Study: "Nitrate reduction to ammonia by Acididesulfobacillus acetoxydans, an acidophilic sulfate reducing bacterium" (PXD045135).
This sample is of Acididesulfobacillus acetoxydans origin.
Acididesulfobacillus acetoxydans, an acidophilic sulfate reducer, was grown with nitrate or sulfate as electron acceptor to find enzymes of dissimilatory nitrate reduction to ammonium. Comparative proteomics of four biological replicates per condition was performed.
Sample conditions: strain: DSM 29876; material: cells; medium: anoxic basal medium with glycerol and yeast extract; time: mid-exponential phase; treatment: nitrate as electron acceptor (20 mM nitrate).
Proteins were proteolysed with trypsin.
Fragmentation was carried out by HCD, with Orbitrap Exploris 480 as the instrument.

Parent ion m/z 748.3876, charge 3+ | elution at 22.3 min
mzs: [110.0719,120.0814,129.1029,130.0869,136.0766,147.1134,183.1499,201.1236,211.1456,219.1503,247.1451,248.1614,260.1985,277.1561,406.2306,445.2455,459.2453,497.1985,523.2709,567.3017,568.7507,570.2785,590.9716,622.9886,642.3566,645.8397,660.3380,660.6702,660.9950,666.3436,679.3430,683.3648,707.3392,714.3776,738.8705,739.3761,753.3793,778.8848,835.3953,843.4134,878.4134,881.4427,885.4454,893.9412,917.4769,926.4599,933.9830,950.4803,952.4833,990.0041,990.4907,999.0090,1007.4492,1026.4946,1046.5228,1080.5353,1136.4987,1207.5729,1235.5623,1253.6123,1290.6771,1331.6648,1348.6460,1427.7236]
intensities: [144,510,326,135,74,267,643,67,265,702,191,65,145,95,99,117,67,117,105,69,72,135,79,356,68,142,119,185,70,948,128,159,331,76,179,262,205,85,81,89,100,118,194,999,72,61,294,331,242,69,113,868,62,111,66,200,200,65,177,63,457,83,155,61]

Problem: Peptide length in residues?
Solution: The peptide is 20 residues long.

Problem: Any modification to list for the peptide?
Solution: No modifications to list.

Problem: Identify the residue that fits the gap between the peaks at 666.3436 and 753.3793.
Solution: It works out to 87.0357, which fits serine (S) (residue mass 87.0320).

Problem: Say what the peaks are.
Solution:
m/z 110.07: immonium H
m/z 120.08: immonium F
m/z 129.10: y1-H2O+
m/z 130.09: y1-NH3+
m/z 136.08: immonium Y
m/z 147.11: y1+
m/z 183.15: internal-PI-CO
m/z 211.15: internal-PI
m/z 219.15: a2+
m/z 247.15: b2+
m/z 248.16: y2+
m/z 406.23: y4+
m/z 497.20: internal-TEEH
m/z 570.28: internal-PITEE
m/z 645.84: y12++
m/z 666.34: y6+
m/z 707.34: internal-PITEEH
m/z 714.38: y13++
m/z 753.38: y7+
m/z 778.88: y14++
m/z 843.41: y15++
m/z 881.44: y8+
m/z 893.94: y16++
m/z 950.48: y17++
m/z 952.48: y9+
m/z 990.00: y18-H2O++
m/z 990.49: y18-NH3++
m/z 999.01: y18++
m/z 1080.54: y10+
m/z 1290.68: y12+
m/z 1427.72: y13+

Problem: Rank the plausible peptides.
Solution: FVPITEEHPLQAQSPYSATK
How sure: 0.99
Alternative assignments: n/a

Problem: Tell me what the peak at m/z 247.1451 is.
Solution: m/z 247.1451 is b2+: the first 2 residues (FV), charge 1+.

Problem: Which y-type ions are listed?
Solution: y1, y2, y4, y6, y7, y8, y9, y10, y12, y13, y14, y15, y16, y17 and y18.